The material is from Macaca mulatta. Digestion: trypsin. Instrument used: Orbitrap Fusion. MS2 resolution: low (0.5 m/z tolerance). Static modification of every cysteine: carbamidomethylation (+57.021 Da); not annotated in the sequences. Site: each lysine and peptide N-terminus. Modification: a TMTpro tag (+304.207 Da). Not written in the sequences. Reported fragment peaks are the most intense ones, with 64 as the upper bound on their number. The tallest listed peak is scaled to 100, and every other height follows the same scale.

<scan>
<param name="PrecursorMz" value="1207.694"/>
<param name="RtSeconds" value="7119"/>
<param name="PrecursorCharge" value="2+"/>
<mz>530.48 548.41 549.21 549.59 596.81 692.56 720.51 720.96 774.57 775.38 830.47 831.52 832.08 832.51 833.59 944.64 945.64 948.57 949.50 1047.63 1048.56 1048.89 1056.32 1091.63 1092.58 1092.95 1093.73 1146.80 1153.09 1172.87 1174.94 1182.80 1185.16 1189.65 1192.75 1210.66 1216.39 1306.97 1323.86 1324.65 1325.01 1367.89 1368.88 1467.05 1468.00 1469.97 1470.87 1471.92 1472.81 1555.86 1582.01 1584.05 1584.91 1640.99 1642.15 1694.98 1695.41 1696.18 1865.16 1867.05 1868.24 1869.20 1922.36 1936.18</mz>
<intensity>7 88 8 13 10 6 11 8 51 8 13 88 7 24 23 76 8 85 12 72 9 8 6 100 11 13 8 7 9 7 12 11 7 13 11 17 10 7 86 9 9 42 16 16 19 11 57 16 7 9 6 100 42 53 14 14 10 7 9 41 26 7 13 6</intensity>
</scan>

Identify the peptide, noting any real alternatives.
STGGILDVYIFLGPEPK
P(correct): 0.99

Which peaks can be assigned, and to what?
[(548.41, "y2+ +PK"), (774.57, "y4+ +PE"), (831.52, "y5+ +G"), (944.64, "y6+ +L"), (1091.63, "y7+ +F"), (1367.89, "y9+ +YI"), (1467.05, "y10+ +V"), (1582.01, "y11+ +D"), (1694.98, "y12+ +L"), (1865.16, "y14+ +GI"), (720.51, "b5+"), (833.59, "b6+ +L"), (948.57, "b7+ +D"), (1047.63, "b8+ +V"), (1210.66, "b9+ +Y"), (1323.86, "b10+ +I"), (1470.87, "b11+ +F"), (1584.05, "b12+ +L"), (1640.99, "b13+ +G"), (1867.05, "b15+ +PE"), (530.48, "y2-H2O+"), (1192.75, "b9-H2O+"), (692.56, "a5+"), (1936.18, "a16+"), (775.38, "y4+ iso1"), (945.64, "y6+ iso1"), (949.50, "b7+ iso1"), (1048.56, "b8+ iso1"), (1092.58, "y7+ iso1"), (1368.88, "y9+ iso1"), (1468.00, "y10+ iso1"), (1471.92, "b11+ iso1"), (1584.91, "b12+ iso1"), (1642.15, "b13+ iso1"), (1868.24, "b15+ iso1")]